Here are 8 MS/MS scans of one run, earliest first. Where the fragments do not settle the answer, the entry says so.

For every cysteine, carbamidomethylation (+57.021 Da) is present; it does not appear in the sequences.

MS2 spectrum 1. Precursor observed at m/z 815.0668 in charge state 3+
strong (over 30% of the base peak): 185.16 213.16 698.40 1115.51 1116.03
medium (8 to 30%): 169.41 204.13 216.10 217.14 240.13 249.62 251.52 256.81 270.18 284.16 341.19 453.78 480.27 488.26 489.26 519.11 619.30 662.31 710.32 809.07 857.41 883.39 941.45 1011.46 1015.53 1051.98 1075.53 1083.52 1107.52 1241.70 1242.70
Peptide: VIGASEQSHSVQGM(+15.99)TDTPIFGHK picked at isotope +1
Est. probability: 0.80
Other possibilities: VIGASEQSH(+15.99)SVQGMTDTPIFGHK picked at isotope +1 (confidence 0.10)
Too few site-determining ions to place the modification firmly.
Explained peaks under the best match:
y3 341.19
y4 488.26
y6 698.40
y21++ 1115.51
b2 213.16
b3 270.18
y21-CH4SO++ 1083.52
a2 185.16
internal-QS 216.10

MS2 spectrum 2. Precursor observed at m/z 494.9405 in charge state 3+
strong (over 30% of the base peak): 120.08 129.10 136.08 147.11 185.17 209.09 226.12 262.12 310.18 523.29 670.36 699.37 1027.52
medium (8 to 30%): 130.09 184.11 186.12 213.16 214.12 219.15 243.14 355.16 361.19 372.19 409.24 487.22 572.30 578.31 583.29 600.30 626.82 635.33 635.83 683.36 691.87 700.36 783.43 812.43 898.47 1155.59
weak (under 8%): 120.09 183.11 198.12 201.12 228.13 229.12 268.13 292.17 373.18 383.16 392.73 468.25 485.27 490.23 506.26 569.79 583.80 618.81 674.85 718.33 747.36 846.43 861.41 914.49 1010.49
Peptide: VLNKEDIFNVYK picked at isotope +1
Est. probability: 0.99
Other possibilities: none close
Explained peaks:
y1 147.11
y2 310.18
y3 409.24
y4 523.29
y5 670.36
y6 783.43
y7 898.47
y8 1027.52
y9++ 578.31
y10++ 635.33
y11++ 691.87
b2 213.16
b6 699.37
y1-H2O 129.10
y1-NH3 130.09
y2-H2O 292.17
y4-NH3 506.26
y8-NH3 1010.49
y9-NH3++ 569.79
y10-NH3++ 626.82
y11-NH3++ 683.36
b4-H2O++ 219.15
a2 185.17
internal-NV-CO 186.12
internal-DI-CO 201.12
internal-NV 214.12
internal-LN 228.13
internal-DI 229.12
internal-NK 243.14
internal-FN 262.12
internal-FNV 361.19
internal-NKE 372.19
internal-LNKE 485.27
internal-NKED 487.22
internal-DIFN 490.23
immonium F 120.08
immonium Y 136.08
y10++ 13C 635.83

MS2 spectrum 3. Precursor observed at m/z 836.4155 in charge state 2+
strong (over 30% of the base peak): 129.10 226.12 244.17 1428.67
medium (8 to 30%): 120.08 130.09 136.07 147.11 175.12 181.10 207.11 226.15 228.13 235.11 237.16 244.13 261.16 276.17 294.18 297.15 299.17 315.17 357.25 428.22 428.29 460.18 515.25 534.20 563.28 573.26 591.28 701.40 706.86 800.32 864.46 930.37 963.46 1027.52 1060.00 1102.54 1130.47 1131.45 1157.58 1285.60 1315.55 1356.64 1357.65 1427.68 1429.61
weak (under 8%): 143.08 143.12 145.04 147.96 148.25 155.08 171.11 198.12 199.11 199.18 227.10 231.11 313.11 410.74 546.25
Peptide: DKAAEEYYCIALPK picked at isotope +1
Est. probability: 0.99
Other possibilities: none close
Explained peaks:
y1 147.11
y2 244.17
y3 357.25
y4 428.29
y6 701.40
y7 864.46
y8 1027.52
y10 1285.60
y11 1356.64
y12 1427.68
b2 244.13
b3 315.17
b5 515.25
b9 1130.47
y1-H2O 129.10
y1-NH3 130.09
y2-H2O 226.15
b2-H2O 226.12
b2-NH3 227.10
b3-H2O 297.15
internal-AA 143.08
immonium Y 136.07
y11 13C 1357.65

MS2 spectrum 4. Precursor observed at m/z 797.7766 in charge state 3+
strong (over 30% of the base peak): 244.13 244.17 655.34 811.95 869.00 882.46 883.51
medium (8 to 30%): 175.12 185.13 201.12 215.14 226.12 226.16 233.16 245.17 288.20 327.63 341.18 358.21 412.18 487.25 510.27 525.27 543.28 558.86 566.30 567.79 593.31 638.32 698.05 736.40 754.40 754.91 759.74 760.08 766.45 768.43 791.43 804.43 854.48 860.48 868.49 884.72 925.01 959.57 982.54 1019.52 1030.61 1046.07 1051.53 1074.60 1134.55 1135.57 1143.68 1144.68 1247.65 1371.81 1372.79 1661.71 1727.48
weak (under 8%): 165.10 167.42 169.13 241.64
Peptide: IADKDKLVFIIDHNIPAENPK picked at isotope +1
Est. probability: 0.99
Other possibilities: none close
Explained peaks:
y2 244.17
y3 358.21
y4 487.25
y4++ 244.13
y6 655.34
y7 768.43
y8 882.46
y9 1019.52
y9++ 510.27
y10 1134.55
y10++ 567.79
y11 1247.65
y13++ 754.40
y15++ 860.48
y18++ 1046.07
b2 185.13
b5 543.28
b8 883.51
b9 1030.61
b10 1143.68
b12 1371.81
b14++ 811.95
b15++ 868.49
y2-H2O 226.16
y3-NH3 341.18
y6-NH3 638.32
b5-H2O 525.27
b7-H2O 766.45
precursor-H2O+++ 791.43
internal-PAEN 412.18
b15++ 13C 869.00
b10 13C 1144.68

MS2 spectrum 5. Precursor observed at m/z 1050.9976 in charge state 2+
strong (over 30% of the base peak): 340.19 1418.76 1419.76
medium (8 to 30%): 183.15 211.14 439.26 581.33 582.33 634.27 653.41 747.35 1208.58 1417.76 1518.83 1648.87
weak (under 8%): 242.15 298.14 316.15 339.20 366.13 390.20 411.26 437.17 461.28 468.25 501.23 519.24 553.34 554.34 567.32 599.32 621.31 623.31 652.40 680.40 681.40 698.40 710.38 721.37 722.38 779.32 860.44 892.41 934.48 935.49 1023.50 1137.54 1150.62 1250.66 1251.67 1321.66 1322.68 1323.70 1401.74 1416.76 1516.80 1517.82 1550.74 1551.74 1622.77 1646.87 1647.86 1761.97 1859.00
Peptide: ISDYADNIANYIIDENEK picked at isotope +1
Est. probability: 0.99
Other possibilities: none close
Explained peaks:
y3 390.20
y4 519.24
y5 634.27
y6 747.35
y7 860.44
y8 1023.50
y9 1137.54
y10 1208.58
y11 1321.66
y13 1550.74
b3 316.15
b7 779.32
b8 892.41
y4-H2O 501.23
b3-H2O 298.14
y13 13C 1551.74

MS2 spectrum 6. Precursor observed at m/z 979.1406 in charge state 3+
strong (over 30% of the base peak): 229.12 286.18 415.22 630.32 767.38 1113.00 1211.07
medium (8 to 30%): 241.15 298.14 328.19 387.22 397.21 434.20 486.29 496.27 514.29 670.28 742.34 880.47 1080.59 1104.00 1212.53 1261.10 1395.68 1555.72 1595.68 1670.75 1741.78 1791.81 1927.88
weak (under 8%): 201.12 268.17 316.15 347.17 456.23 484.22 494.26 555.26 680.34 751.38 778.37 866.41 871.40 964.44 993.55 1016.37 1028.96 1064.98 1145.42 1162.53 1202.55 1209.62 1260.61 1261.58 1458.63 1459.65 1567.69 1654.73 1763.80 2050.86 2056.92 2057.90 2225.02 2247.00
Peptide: SVVEVPVPAEWADCGEESLLHPVSGDR picked at isotope +1
Est. probability: 0.99
Other possibilities: none close
Explained peaks:
y3 347.17
y4 434.20
y6 630.32
y7 767.38
y8 880.47
y9 993.55
y10 1080.59
y11 1209.62
y13 1395.68
y14 1555.72
y14++ 778.37
y15 1670.75
y16 1741.78
y16++ 871.40
y17 1927.88
y17++ 964.44
y18 2056.92
y18++ 1028.96
y20 2225.02
y20++ 1113.00
y21++ 1162.53
y22++ 1211.07
y23++ 1260.61
b3 286.18
b4 415.22
b5 514.29
y20-H2O++ 1104.00
y22-NH3++ 1202.55
b3-H2O 268.17
b4-H2O 397.21
b5-H2O 496.27
a4 387.22
a5 486.29
internal-SL 201.12
internal-VE 229.12
internal-PAE 298.14
internal-VVE 328.19
internal-PAEW 484.22
internal-PVPAE 494.26
internal-PAEWA 555.26
internal-PAEWAD 670.28
internal-PVPAEW 680.34

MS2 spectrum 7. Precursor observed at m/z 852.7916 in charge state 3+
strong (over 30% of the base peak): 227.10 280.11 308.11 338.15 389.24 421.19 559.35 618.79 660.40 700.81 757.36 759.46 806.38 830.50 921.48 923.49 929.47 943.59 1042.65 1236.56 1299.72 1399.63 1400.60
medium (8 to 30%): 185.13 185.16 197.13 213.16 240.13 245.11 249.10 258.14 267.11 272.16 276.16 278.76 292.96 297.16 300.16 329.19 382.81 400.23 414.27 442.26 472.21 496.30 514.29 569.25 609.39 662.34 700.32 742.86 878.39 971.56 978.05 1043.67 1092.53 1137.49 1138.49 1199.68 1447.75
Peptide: CFITN(+0.98)GKEADVYIVIAVTGIIEK picked at isotope +2
Est. probability: 0.90
Other possibilities: none close
Explained peaks:
y2 276.16
y3 389.24
y5 559.35
y6 660.40
y7 759.46
y8 830.50
y9 943.59
y10 1042.65
b2 308.11
b3 421.19
b10 1137.49
b10++ 569.25
b11 1236.56
b11++ 618.79
b12 1399.63
b12++ 700.32
y2-H2O 258.14
a2 280.11
internal-IA 185.13
internal-IV-CO 185.16
internal-IV 213.16
internal-AVT 272.16
internal-KEA 329.19
b10 13C 1138.49

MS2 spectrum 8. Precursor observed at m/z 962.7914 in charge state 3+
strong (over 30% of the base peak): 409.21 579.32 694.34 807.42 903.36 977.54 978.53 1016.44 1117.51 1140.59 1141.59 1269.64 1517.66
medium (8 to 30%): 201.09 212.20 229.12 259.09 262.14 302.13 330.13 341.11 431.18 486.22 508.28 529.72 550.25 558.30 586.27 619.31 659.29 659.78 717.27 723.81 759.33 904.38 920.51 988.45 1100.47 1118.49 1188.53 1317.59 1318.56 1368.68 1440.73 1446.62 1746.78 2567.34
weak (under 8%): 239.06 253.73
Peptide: DTDRDNWLTAEEAVEYGLIDAVFDK picked at isotope +1
Est. probability: 0.99
Other possibilities: none close
Explained peaks:
y2 262.14
y3 409.21
y4 508.28
y5 579.32
y6 694.34
y7 807.42
y8 920.51
y9 977.54
y10 1140.59
y11 1269.64
b6 717.27
b7 903.36
b8 1016.44
b10 1188.53
b11 1317.59
b11++ 659.29
b12 1446.62
b12++ 723.81
b13 1517.66
b13++ 759.33
b9-NH3 1100.47
b9-H2O++ 550.25
a8 988.45
internal-AE 201.09
internal-VE 229.12
internal-EE 259.09
internal-TAE 302.13
internal-AEE 330.13
internal-TAEE 431.18
y10 13C 1141.59

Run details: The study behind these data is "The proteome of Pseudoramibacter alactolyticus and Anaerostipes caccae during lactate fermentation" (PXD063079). Organisms in this study: Anaerostipes caccae and Pseudoramibacter alactolyticus. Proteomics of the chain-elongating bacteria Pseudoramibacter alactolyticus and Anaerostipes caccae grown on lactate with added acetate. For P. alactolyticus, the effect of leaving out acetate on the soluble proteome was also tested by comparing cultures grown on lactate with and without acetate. For digestion, trypsin was used. MS/MS on Q Exactive, fragmentation by HCD.